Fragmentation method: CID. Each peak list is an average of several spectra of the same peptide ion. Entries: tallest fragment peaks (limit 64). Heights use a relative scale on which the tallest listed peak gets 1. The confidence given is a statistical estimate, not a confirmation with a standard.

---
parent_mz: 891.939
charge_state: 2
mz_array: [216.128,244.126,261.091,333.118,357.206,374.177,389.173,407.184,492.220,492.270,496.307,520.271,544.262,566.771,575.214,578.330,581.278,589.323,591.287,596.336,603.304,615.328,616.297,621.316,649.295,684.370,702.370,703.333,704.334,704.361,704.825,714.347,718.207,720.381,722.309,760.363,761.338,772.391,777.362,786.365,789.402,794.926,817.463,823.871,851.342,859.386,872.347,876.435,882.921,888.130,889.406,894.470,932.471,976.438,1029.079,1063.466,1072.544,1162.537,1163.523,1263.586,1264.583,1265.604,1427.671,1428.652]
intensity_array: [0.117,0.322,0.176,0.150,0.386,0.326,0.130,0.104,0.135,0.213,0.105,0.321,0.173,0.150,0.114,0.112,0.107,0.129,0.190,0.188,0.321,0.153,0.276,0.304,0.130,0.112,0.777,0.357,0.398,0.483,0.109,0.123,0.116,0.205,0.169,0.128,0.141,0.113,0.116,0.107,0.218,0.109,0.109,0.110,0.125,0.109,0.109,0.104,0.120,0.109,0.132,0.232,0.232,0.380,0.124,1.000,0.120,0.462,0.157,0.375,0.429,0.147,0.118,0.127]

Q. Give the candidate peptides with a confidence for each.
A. SGVLYTVSSWSEIHAF (very strong, 99%)

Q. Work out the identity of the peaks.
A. 216.128 [a3] | 244.126 [b3] | 357.206 [b4] | 374.177 [y3] | 492.270 [a5] | 520.271 [b5] | 603.304 [b6-H2O] | 616.297 [y5] | 621.316 [b6] | 702.370 [b7-H2O] | 703.333 [y6] | 704.825 [y12-H2O^2] | 720.381 [b7] | 789.402 [b8-H2O] | 876.435 [b9-H2O] | 882.921 [precursor-H2O^2] | 889.406 [y7] | 976.438 [y8] | 1063.466 [y9] | 1162.537 [y10] | 1163.523 [y10 13C] | 1263.586 [y11] | 1264.583 [y11 13C] | 1265.604 [y11 13C2]

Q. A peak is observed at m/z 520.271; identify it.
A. m/z 520.271 = b5; the first 5 residues (SGVLY), charge 1+.

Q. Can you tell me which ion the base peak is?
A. The signal at m/z 1063.466 is annotated y9: the last 9 residues (SSWSEIHAF), charge 1+.

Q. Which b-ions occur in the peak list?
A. b3, b4, b5, b6 and b7.